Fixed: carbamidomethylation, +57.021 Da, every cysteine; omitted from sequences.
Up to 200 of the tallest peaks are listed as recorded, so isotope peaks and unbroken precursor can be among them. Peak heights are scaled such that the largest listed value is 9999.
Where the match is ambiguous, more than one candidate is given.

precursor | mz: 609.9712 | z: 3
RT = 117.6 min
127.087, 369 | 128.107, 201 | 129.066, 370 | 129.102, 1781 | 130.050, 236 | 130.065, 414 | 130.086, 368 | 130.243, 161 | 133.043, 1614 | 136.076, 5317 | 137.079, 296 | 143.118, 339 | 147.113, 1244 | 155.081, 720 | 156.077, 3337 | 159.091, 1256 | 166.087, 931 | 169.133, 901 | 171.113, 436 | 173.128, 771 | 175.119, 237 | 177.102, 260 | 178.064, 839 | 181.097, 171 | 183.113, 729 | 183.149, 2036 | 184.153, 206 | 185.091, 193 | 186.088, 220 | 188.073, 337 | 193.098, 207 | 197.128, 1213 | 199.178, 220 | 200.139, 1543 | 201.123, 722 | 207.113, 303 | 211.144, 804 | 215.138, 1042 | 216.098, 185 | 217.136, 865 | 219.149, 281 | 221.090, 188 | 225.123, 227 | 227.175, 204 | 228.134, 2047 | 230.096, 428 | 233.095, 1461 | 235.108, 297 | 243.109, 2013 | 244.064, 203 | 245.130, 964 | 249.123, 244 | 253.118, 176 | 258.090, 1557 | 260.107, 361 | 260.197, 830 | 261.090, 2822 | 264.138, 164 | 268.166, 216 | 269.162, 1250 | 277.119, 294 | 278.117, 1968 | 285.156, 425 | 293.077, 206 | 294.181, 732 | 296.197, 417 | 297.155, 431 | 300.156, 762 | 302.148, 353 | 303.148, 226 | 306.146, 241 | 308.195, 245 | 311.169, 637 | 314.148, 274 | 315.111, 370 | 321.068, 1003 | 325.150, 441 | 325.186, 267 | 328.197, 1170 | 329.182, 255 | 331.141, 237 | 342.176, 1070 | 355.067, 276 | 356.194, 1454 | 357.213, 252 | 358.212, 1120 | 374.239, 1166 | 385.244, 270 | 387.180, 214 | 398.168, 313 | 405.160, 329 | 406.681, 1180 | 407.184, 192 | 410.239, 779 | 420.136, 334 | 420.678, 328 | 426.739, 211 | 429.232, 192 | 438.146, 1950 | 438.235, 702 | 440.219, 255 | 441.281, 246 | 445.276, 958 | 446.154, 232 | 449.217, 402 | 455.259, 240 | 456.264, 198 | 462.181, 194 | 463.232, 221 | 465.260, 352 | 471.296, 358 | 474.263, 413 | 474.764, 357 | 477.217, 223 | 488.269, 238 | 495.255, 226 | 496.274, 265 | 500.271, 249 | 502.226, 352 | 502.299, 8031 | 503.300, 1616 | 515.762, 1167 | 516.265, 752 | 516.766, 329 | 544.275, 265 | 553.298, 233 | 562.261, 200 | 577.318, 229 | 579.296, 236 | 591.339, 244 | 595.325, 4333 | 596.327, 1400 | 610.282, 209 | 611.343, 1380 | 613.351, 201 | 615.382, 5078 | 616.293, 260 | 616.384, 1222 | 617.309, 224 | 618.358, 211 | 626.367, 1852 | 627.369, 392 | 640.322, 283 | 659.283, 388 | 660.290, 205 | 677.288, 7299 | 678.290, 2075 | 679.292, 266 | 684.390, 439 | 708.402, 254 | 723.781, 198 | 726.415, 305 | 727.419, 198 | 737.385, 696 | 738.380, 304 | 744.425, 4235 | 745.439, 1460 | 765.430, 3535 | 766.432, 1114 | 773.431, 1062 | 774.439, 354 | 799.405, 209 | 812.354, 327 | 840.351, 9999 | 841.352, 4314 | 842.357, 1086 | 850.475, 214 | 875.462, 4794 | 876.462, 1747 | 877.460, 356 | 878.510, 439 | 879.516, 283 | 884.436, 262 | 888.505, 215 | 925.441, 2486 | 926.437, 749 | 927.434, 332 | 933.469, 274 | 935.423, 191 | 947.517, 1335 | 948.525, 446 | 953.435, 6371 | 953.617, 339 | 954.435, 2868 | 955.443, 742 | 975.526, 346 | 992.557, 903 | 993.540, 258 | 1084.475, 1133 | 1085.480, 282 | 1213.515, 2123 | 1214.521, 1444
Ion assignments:
- 147.113: y(1)
- 260.197: y(2)
- 374.239: y(3)
- 445.276: y(4)
- 502.299: y(5)
- 615.382: y(6)
- 308.195: y(6)^2+
- 744.425: y(7)
- 875.462: y(8)
- 438.235: y(8)^2+
- 562.261: b(4)
- 677.288: b(5)
- 840.351: b(6)
- 420.678: b(6)^2+
- 953.435: b(7)
- 477.217: b(7)^2+
- 1084.475: b(8)
- 1213.515: b(9)
- 129.102: y(1)-H2O
- 130.086: y(1)-NH3
- 357.213: y(3)-NH3
- 726.415: y(7)-H2O
- 429.232: y(8)-H2O^2+
- 659.283: b(5)-H2O
- 935.423: b(7)-H2O
- 812.354: a(6)
- 925.441: a(7)
- 129.066: internal-GA
- 143.118: internal-IG-CO
- 171.113: internal-IG
- 186.088: internal-AN
- 200.139: internal-NI-CO
- 217.136: internal-IM-CO
- 228.134: internal-NI
- 233.095: internal-ME-CO
- 243.109: internal-GAN
- 245.130: internal-IM
- 249.123: internal-FE-CO
- 261.090: internal-ME
- 277.119: internal-FE
- 300.156: internal-EIG
- 356.194: internal-IGAN
- 136.076: immonium Y
- 137.079: immonium Y 13C
- 503.300: y(5) 13C
- 616.384: y(6) 13C
- 660.290: b(5)-H2O 13C
- 678.290: b(5) 13C
- 679.292: b(5) 13C2
- 727.419: y(7)-H2O 13C
- 841.352: b(6) 13C
- 842.357: b(6) 13C2
- 876.462: y(8) 13C
- 877.460: y(8) 13C2
- 926.437: a(7) 13C
- 927.434: a(7) 13C2
- 954.435: b(7) 13C
- 955.443: b(7) 13C2
- 1085.480: b(8) 13C
- 1214.521: b(9) 13C
Candidate peptides:
- ERFEDYIMEIGANIK: 99%
Elemental formula: C81H126N20O26S; Calculated mass: 1826.8873 Da; Error: +2.5 ppm; Intensity explained: 57%; Bond coverage: 11 of 14; From protein: Barrier-to-autointegration factor 1 (NEMVEDRAFT_v1g195148, A7T0B6); Position in protein: 56-70; Residues whose order the peaks leave open: E1-E4

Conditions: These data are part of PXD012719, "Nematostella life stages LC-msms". Sample origin: Nematostella vectensis. Cleaved with trypsin. Tandem mass spectra were obtained on Q Exactive by means of HCD fragmentation.